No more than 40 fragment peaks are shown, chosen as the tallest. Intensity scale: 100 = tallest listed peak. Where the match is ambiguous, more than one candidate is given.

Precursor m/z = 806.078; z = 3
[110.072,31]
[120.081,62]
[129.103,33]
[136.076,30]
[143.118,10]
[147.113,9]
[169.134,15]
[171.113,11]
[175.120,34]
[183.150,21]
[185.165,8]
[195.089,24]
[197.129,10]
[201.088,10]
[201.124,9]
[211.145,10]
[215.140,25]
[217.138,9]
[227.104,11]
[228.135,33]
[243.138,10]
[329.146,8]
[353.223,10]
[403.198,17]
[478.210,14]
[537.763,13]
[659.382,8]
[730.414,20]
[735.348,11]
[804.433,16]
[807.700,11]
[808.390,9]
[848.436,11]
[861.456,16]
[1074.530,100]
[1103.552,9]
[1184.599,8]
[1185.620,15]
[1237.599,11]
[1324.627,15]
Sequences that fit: {"ELAEQIAKDPAFNQMAE[+14.0157]QLQK": "35%"}
Observed mass: 2415.212 Da
Annotation:
[110.072,31] "unknown"
[120.081,62] "imm. F"
[129.103,33] "y1-H2O"
[136.076,30] "unknown"
[143.118,10] "unknown"
[147.113,9] "y1"
[169.134,15] "unknown"
[171.113,11] "unknown"
[175.120,34] "unknown"
[183.150,21] "unknown"
[185.165,8] "unknown"
[195.089,24] "unknown"
[197.129,10] "unknown"
[201.088,10] "unknown"
[201.124,9] "unknown"
[211.145,10] "unknown"
[215.140,25] "a2"
[217.138,9] "unknown"
[227.104,11] "unknown"
[228.135,33] "unknown"
[243.138,10] "b2"
[329.146,8] "internal AEQ"
[353.223,10] "unknown"
[403.198,17] "unknown"
[478.210,14] "unknown"
[537.763,13] "unknown"
[659.382,8] "y5"
[730.414,20] "y6"
[735.348,11] "unknown"
[804.433,16] "unknown"
[807.700,11] "unknown"
[808.390,9] "unknown"
[848.436,11] "unknown"
[861.456,16] "y7"
[1074.530,100] "unknown"
[1103.552,9] "y9"
[1184.599,8] "unknown"
[1185.620,15] "unknown"
[1237.599,11] "unknown"
[1324.627,15] "unknown"

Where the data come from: Proteolytic enzyme: trypsin. Method used for fragmentation: HCD.